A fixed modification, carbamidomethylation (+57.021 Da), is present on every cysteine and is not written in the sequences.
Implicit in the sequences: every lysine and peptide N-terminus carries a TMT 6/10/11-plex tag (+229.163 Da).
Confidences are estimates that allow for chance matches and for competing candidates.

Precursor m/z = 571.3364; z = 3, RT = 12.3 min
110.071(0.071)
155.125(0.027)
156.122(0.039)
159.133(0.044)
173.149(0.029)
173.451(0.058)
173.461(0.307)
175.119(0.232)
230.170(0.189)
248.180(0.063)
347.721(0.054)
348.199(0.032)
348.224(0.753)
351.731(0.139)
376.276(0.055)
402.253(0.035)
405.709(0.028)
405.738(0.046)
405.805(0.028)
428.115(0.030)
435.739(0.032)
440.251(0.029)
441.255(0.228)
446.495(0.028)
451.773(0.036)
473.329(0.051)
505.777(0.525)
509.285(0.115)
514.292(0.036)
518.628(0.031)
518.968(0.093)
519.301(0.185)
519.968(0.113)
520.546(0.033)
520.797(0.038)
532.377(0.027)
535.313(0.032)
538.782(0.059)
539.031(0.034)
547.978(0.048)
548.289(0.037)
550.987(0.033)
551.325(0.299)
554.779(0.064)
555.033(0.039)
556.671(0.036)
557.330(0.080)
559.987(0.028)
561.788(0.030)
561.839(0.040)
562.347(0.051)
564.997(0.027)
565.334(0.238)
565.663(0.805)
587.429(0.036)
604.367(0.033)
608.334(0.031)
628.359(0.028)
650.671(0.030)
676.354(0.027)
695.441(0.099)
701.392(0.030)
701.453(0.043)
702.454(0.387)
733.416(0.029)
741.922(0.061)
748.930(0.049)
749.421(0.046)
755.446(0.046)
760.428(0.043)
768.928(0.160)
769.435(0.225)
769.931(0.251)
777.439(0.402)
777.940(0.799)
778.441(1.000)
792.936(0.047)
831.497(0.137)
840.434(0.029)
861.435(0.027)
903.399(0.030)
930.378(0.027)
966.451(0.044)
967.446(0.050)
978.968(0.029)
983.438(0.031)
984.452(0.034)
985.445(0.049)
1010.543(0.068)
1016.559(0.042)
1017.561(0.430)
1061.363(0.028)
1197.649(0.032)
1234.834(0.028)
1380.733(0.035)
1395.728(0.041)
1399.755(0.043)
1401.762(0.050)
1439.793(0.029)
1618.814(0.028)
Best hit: KDEADYKR (confidence 99%)
Formula: C67[13C]12H129N16[15N]3O22
Monoisotopic mass: 1710.9873 Da
Mass error: +0.0 ppm
Explained intensity: 41%
Bonds covered: 7 of 7
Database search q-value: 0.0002
Protein match: Dynein axonemal light chain 4 (DNAL4, O96015)
Position in protein: 8-15
Protein's organism: Homo sapiens
Residues the ladder does not order: none
Identified fragments:
y1	175.119
tag ion	230.170
y3^2	348.224
b2^2	351.731
y4^2	405.738
y5^2	441.255
b4^2	451.773
y6^2	505.777
b5^2	509.285
y2	532.377
y7-NH3^2	554.779
p-H2O^3	565.334
p-NH3^3	565.663
b1	587.429
y3	695.441
b2	702.454
b3	831.497
y6	1010.543
b5	1017.561

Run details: organism=Homo sapiens. Proteolysis: trypsin. Acquisition: HCD on Orbitrap Fusion.